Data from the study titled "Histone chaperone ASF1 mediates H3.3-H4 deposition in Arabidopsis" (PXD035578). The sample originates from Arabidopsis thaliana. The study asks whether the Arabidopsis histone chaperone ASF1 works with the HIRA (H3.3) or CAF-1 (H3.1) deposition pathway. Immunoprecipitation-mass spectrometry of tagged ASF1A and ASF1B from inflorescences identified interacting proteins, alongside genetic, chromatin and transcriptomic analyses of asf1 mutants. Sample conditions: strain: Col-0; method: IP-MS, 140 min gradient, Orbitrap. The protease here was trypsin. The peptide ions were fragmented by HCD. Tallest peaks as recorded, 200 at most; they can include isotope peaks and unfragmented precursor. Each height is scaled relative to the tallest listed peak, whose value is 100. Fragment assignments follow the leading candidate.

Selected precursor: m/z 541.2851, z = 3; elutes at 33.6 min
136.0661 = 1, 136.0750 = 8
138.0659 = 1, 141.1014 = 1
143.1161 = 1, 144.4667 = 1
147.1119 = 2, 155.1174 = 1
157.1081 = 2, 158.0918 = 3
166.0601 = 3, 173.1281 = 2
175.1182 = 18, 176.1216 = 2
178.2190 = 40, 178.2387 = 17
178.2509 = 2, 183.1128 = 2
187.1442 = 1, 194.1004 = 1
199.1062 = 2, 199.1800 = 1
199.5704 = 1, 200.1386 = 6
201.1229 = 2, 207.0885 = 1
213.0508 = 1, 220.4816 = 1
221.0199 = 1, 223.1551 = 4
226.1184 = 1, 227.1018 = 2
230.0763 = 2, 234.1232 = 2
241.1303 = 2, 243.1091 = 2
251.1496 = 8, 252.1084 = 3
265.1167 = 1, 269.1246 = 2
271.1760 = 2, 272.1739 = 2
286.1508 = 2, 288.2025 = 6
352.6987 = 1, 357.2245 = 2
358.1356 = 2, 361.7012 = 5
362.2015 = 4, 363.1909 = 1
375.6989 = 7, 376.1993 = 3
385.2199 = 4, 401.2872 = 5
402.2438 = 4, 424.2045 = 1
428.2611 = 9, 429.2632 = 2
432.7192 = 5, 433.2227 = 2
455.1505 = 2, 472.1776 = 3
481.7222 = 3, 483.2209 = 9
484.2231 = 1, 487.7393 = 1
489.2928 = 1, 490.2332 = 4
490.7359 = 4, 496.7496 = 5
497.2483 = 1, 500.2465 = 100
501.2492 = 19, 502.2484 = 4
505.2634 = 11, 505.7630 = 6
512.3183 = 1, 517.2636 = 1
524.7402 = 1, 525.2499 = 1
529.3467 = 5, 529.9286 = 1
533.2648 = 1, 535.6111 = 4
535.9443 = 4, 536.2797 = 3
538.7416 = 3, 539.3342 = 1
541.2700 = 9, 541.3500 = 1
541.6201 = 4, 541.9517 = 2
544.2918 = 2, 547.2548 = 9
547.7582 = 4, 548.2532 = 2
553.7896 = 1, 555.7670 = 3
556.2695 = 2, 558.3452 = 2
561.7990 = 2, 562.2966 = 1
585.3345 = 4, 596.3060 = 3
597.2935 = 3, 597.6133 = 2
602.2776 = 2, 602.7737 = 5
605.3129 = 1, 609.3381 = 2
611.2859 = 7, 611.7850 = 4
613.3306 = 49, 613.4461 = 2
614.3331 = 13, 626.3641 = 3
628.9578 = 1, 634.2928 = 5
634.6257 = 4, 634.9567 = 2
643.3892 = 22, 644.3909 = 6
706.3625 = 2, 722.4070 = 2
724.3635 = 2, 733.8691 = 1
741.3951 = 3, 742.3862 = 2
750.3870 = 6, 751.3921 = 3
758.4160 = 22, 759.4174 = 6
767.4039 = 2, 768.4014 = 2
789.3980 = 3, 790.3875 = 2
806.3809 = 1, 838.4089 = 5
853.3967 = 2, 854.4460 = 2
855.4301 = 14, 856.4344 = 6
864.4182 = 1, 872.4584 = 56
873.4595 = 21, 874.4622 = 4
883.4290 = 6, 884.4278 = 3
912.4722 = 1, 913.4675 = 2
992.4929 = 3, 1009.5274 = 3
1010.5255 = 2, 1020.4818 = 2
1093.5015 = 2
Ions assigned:
ion	m/z
y1 +R	175.12
y2 +L	288.20
y3 +I	401.29
y4 +Q	529.35
y5 +N	643.39
y6 +D	758.42
y7 +N	872.46
y8 2+ +H	505.26
y9 2+ +L	561.80
b2 +RE	286.15
b3 +V	385.22
b4 +D	500.25
b5 +L	613.33
b6 +H	750.39
b6 2+	375.70
b7 2+ +N	432.72
b8 2+ +D	490.23
b9 +N	1093.50
b9 2+	547.25
b10 2+ +Q	611.29
b12 2+ +IL	724.36
y1-H2O	157.11
y1-NH3	158.09
y2-NH3	271.18
y4-NH3	512.32
y5-NH3	626.36
y6-NH3	741.40
y7-H2O	854.45
y7-NH3	855.43
y8-NH3	992.49
y8-NH3 2+	496.75
b2-NH3	269.12
b4-NH3	483.22
b5-NH3	596.31
b7-NH3 2+	424.20
b8-NH3 2+	481.72
b9-NH3 2+	538.74
b10-H2O 2+	602.28
b10-NH3 2+	602.77
a3	357.22
a5	585.33
prec-NH3 3+	535.61
internal-LH-CO	223.16
internal-ND	230.08
internal-NQ	243.11
internal-LH	251.15
internal-HN	252.11
internal-DNQ	358.14
internal-NDNQ	472.18
y1 isotope	176.12
b6 2+ isotope	376.20
b7 2+ isotope	433.22
b4-NH3 isotope	484.22
b8 2+ isotope	490.74
y8-NH3 2+ isotope	497.25
b4 isotope	501.25
b4 2nd isotope	502.25
y8 2+ isotope	505.76
prec-NH3 3+ isotope	535.94
prec-NH3 3+ 2nd isotope	536.28
b9 2+ isotope	547.76
y9 2+ isotope	562.30
b10 2+ isotope	611.79
b5 isotope	614.33
y5 isotope	644.39
b6 isotope	751.39
y6 isotope	759.42
y7-NH3 isotope	856.43
y7 isotope	873.46
y7 2nd isotope	874.46
Putative peptide: REVDLHNDNQILR - 0.99
PTMs: none
Monoisotopic mass: 1620.8332 Da
Share of listed intensity explained: 70%
Bonds covered: 11 of 12
Neutral mass: 1620.833 Da
Residues whose order the peaks leave open: R1-E2